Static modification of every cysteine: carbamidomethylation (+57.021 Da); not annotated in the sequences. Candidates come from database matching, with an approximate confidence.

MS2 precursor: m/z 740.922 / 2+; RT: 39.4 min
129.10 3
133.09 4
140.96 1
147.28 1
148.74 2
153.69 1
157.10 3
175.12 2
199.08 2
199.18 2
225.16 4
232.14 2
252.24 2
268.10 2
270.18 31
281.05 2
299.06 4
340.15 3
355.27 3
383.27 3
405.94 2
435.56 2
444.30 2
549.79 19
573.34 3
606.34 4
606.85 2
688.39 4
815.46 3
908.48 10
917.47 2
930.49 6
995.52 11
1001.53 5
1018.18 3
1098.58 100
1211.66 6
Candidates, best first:
- GVLLPADELELVGR (firm)
Elemental formula: C66H113N17O21
Cleavages seen: 10 of 13
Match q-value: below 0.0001
Protein match: SEC-C motif protein (FEAC_18260, A0A0D8FU32)
Location: 516-529
Neutral mass: 1479.829 Da
Order not shown by the fragments: G1-V2, E8-L9, L11-V12
Fragment annotation: [(175.12, "y1"), (232.14, "y2"), (444.30, "y4"), (573.34, "y5"), (815.46, "y7"), (930.49, "y8"), (1001.53, "y9"), (1098.58, "y10"), (549.79, "y10++"), (1211.66, "y11"), (606.34, "y11++"), (157.10, "b2"), (270.18, "b3"), (383.27, "b4"), (129.10, "a2"), (355.27, "a4")]

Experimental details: The sample was obtained from Ferrimicrobium acidiphilum DSM 19497. Digest: trypsin. Precursors were fragmented using HCD; instrument: Orbitrap Fusion.